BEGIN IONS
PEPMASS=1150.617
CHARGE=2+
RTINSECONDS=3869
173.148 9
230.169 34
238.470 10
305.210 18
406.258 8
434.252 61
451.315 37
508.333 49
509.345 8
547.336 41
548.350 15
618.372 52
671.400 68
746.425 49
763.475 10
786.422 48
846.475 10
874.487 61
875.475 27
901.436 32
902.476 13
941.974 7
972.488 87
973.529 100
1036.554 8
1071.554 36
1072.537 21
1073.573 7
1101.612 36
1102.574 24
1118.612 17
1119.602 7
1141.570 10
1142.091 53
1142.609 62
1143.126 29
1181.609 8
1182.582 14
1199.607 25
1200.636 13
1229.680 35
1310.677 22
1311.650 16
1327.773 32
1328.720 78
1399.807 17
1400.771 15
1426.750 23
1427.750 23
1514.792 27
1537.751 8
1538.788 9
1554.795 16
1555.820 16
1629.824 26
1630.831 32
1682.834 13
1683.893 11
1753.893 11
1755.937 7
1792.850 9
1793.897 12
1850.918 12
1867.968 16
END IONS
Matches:
1) [+304.2071]-ELAQQVQQVADDYGK[+304.2071] 99%
Monoisotopic mass: 2299.2305 Da; Share of listed intensity explained: 63%; Backbone bonds with an ion: 13 of 14; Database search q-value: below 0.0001; Neutral mass: 2299.219 Da; Order not fixed by the main ion series: V6-Q7
Matched peaks: 305.210 (cleaved tag); 406.258 (a1); 434.252 (b1); 451.315 (y1); 508.333 (y2); 547.336 (b2); 618.372 (b3); 671.400 (y3); 746.425 (b4); 786.422 (y4); 874.487 (b5); 901.436 (y5); 972.488 (y6); 1071.554 (y7); 1101.612 (b7); 1142.091 (prec-NH3++); 1181.609 (y8-H2O); 1182.582 (y8-NH3); 1199.607 (y8); 1229.680 (b8); 1328.720 (b9); 1426.750 (y10); 1427.750 (y10 isotope); 1514.792 (b11); 1537.751 (y11-NH3); 1554.795 (y11); 1629.824 (b12); 1630.831 (b12 isotope); 1682.834 (y12); 1753.893 (y13)

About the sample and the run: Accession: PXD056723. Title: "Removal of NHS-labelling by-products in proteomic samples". Species in the dataset: Homo sapiens and Bos taurus. Recorded for this sample: strain: Expi293; material: cell line tryptic peptides; treatment: Tris quench. Enzyme: trypsin. The mass spectrometer used was Orbitrap Ascend, with HCD as the fragmentation method.